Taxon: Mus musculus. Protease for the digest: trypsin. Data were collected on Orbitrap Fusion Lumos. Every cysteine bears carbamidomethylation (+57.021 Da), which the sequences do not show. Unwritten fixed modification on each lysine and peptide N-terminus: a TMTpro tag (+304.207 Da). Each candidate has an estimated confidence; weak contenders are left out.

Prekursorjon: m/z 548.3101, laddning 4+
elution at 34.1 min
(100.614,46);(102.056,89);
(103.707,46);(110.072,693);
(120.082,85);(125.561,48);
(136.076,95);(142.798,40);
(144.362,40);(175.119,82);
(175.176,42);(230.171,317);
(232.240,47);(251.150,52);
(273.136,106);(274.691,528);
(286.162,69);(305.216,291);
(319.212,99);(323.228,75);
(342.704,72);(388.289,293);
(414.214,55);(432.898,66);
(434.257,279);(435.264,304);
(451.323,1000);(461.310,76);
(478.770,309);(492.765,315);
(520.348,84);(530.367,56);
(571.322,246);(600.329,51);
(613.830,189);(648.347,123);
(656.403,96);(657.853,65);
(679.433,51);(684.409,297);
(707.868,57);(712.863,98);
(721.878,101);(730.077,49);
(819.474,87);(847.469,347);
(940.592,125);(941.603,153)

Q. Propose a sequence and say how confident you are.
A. EHLYHLESELSPK
Estimated probability: 0.99

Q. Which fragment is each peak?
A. 451.323 y1+, 274.691 y2++, 434.257 b1+, 571.322 b2+, 286.162 b2++, 684.409 b3+, 342.704 b3++, 847.469 b4+, 492.765 b5++, 613.830 b7++, 721.878 b9++, 530.367 y2-H2O+, 648.347 b8-H2O++, 712.863 b9-H2O++, 656.403 a3+, 819.474 a4+, 251.150 internal-HL, 414.214 internal-HLY, 102.056 Imm-E, 110.072 Imm-H, 136.076 Imm-Y, 305.216 whole tag

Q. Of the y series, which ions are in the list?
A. y1 and y2.